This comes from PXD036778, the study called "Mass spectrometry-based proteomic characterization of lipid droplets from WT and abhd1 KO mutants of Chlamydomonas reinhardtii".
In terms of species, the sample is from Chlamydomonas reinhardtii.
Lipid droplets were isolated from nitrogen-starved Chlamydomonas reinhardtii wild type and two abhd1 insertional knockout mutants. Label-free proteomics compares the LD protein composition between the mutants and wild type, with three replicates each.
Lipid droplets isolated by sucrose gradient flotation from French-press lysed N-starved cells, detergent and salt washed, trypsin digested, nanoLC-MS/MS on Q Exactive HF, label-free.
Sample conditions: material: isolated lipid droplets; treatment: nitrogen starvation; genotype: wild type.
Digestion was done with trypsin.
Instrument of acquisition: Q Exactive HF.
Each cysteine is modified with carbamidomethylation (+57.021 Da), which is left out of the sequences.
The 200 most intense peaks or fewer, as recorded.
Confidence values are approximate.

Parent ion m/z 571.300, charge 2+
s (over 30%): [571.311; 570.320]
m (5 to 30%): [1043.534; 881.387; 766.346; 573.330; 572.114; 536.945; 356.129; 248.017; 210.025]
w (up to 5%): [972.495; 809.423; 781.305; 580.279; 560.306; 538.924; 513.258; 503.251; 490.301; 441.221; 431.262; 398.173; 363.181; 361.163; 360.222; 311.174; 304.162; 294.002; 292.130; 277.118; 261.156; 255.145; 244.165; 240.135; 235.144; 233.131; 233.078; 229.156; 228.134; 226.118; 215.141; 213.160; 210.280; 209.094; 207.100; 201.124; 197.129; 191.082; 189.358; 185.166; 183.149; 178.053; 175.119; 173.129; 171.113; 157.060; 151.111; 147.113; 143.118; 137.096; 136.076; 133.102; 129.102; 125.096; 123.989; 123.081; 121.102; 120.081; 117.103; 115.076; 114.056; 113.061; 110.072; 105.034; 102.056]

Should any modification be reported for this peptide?
Yes, list cyclisation to pyroglutamate on the N-terminus and oxidation on M3.

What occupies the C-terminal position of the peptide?
Lysine (K)

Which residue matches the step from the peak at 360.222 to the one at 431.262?
The gap amounts to 71.040; the matching residue is alanine (A) at residue mass 71.037.

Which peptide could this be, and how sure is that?
  (pyro)-QPM(ox)LLEAVNK | 99%

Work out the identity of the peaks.
b3	356.129
y5	560.306
y1-H2O	129.102
y2	261.156
y4	431.262
y3	360.222
b2-H2O	191.082
y1	147.113
b3-CH4SO	292.130
b2	209.094
imm. E	102.056

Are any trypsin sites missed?
No missed sites.

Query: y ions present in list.
y1, y2, y3, y4 and y5.

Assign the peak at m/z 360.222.
The peak at m/z 360.222 is assigned to y3, which represents the last 3 residues (VNK), charge 1+.

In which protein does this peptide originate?
Peroxisomal biogenesis factor 11 (CHLRE_06g263300v5, A0A2K3DMT5), residues 80 to 89.